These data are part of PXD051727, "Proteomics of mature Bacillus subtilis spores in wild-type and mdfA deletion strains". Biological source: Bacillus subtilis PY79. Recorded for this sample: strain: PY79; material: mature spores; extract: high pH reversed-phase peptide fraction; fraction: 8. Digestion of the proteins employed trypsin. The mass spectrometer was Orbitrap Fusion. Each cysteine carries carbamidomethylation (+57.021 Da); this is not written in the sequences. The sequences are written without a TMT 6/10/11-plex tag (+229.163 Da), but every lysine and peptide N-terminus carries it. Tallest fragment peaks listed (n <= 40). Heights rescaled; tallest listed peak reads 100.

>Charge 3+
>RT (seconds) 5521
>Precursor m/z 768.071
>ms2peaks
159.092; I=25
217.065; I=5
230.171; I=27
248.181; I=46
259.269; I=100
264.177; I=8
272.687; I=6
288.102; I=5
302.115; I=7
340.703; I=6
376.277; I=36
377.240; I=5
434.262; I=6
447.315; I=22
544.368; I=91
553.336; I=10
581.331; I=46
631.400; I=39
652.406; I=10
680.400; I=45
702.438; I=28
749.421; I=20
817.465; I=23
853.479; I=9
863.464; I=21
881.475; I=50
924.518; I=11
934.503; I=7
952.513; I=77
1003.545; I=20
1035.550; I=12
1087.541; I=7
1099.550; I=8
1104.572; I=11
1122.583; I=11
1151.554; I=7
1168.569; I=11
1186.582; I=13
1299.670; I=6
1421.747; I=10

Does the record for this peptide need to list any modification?
Yes, it has oxidation on M8.

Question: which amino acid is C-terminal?
Lysine, i.e. K.

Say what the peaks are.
[(376.28, "y1"), (447.32, "y2"), (544.37, "y3"), (272.69, "y3^2+"), (631.40, "y4"), (702.44, "y5"), (817.47, "y6"), (1003.55, "y7"), (1421.75, "y11"), (377.24, "b1"), (434.26, "b2"), (581.33, "b3"), (680.40, "b4"), (881.48, "b6"), (952.51, "b7"), (1099.55, "b8"), (1186.58, "b9"), (1299.67, "b10"), (264.18, "y3-NH3^2+"), (749.42, "b5-H2O"), (863.46, "b6-H2O"), (934.50, "b7-H2O"), (1035.55, "b8-CH4SO"), (1122.58, "b9-CH4SO"), (1168.57, "b9-H2O"), (553.34, "a3"), (652.41, "a4"), (853.48, "a6"), (924.52, "a7"), (302.12, "internal WD"), (159.09, "imm W"), (230.17, "tag ion")]

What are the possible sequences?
{"FGFVSNAM(ox)SLWDASPAK": "99%"}

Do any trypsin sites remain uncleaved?
No.

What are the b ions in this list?
b1, b2, b3, b4, b6, b7, b8, b9 and b10.

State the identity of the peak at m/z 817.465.
That's y6 at m/z 817.465, in other words the last 6 residues (DASPAK), charge 1+.

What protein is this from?
UV DNA damage endonuclease (uvsE, P45864), residues 5 to 21.